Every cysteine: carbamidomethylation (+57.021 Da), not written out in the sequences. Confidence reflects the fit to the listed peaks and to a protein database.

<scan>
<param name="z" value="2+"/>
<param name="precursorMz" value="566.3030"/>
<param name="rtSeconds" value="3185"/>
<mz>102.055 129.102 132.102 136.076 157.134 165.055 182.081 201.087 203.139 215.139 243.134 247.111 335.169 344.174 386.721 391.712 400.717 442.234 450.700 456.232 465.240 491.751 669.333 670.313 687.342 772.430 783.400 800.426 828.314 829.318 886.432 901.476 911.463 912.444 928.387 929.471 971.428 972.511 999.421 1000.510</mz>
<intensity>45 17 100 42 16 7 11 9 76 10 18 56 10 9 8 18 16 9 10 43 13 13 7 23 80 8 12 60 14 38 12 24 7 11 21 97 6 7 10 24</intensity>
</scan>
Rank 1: QARTTELEAL
Posterior probability: 90%
Molecular formula: C47H82N14O18
Theoretical neutral mass: 1130.5932 Da
Mass error: -1.5 ppm
Cleavages seen: 4 of 9
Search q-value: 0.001
Source protein: Neurofilament heavy polypeptide (NEFH, P12036)
Position in protein: 326-335
Organism: Homo sapiens
Interpreted peaks: y1 132.102, y2 203.139, b6 687.342, b6++ 344.174, b7 800.426, b7++ 400.717, b8 929.471, b8++ 465.240, b9 1000.510, b6-H2O 669.333, b6-NH3 670.313, b6-H2O++ 335.169, b7-NH3 783.400, b7-H2O++ 391.712, b8-H2O 911.463, b8-NH3 912.444, b8-H2O++ 456.232, b9-H2O++ 491.751, a7 772.430, a8 901.476, a9 972.511, int(EA) 201.087, int(EL-CO) 215.139, int(EL) 243.134, Imm-E 102.055

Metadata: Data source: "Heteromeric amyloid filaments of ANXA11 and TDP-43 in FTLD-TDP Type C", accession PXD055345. Source organism: Homo sapiens. The sample: material: prefrontal cortex, sarkosyl-insoluble filament extract; clinical group: FTLD-TDP type C; extract: sarkosyl-insoluble, chymotrypsin digest; fraction: 1. Enzymatic digestion was performed using chymotrypsin. Spectra from Q Exactive Plus, fragmentation method HCD.